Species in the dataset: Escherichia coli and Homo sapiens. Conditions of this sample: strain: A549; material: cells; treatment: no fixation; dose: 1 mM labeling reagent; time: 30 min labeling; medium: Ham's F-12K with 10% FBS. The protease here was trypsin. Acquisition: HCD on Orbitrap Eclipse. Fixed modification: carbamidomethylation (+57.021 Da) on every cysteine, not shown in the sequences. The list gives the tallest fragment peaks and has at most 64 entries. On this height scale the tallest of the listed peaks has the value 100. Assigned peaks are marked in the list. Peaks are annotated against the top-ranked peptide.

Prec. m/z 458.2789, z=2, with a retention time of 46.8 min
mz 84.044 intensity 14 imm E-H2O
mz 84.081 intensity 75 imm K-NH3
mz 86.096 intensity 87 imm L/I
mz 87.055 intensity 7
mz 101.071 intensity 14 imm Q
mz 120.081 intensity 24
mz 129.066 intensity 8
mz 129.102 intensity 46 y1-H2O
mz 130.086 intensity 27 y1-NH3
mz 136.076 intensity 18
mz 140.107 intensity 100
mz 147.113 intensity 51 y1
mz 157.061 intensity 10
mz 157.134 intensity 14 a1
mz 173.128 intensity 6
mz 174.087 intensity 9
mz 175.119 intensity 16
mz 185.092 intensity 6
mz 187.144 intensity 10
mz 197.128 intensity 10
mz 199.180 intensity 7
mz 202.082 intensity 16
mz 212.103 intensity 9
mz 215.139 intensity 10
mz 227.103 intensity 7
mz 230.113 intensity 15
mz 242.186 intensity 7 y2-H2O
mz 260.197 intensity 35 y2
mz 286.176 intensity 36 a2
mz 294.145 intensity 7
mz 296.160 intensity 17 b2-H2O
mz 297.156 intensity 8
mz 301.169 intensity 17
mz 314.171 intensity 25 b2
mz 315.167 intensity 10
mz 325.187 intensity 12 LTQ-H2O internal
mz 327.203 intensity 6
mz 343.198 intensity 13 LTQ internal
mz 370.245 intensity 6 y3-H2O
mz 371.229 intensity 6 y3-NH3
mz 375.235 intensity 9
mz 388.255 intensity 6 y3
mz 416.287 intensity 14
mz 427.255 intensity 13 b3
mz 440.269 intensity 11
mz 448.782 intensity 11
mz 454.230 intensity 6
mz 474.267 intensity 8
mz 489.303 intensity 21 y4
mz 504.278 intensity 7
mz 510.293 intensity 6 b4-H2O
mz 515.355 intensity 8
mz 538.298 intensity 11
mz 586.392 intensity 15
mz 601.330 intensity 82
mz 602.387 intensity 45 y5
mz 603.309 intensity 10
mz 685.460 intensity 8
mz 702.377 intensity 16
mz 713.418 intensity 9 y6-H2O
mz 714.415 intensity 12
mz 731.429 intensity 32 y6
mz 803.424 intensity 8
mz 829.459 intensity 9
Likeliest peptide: K[Propionyl]ELTQIK (likely); else [Propionyl]-KELTQIK (unlikely)